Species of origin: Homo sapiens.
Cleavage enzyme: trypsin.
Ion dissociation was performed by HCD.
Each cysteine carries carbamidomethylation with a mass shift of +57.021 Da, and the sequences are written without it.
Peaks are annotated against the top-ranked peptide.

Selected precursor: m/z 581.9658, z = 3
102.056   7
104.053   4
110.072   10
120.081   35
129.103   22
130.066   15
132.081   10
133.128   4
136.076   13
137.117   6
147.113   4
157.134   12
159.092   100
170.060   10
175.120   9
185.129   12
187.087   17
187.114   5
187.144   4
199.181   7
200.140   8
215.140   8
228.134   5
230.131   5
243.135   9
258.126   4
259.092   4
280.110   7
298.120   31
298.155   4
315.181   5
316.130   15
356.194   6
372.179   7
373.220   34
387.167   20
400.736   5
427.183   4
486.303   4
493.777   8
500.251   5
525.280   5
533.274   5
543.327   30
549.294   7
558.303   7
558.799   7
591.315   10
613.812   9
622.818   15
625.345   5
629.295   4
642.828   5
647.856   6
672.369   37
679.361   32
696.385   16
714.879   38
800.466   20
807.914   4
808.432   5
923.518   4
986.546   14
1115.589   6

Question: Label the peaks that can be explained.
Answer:
m/z 175.120: y1
m/z 373.220: y3
m/z 187.114: y3^2
m/z 486.303: y4
m/z 543.327: y5
m/z 672.369: y6
m/z 800.466: y7
m/z 400.736: y7^2
m/z 986.546: y8
m/z 493.777: y8^2
m/z 1115.589: y9
m/z 558.303: y9^2
m/z 622.818: y10^2
m/z 679.361: y11^2
m/z 714.879: y12^2
m/z 807.914: y13^2
m/z 316.130: b2
m/z 387.167: b3
m/z 500.251: b4
m/z 629.295: b5
m/z 356.194: y3-NH3
m/z 549.294: y9-H2O^2
m/z 613.812: y10-H2O^2
m/z 298.120: b2-H2O
m/z 102.056: a1
m/z 157.134: AL-CO internal
m/z 185.129: AL internal
m/z 215.140: LE-CO internal
m/z 230.131: WA-CO internal
m/z 243.135: LE internal
m/z 258.126: WA internal
m/z 259.092: EE internal
m/z 315.181: WK internal
m/z 372.179: LEE internal
m/z 159.092: imm. W

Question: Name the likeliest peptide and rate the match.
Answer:
1) (+42.01)-SWALEEWKEGLPTR (prob. 0.99)

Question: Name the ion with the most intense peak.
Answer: m/z 159.092 = imm. W; the immonium ion of tryptophan.

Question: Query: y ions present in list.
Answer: y1, y3, y4, y5, y6, y7, y8, y9, y10, y11, y12 and y13.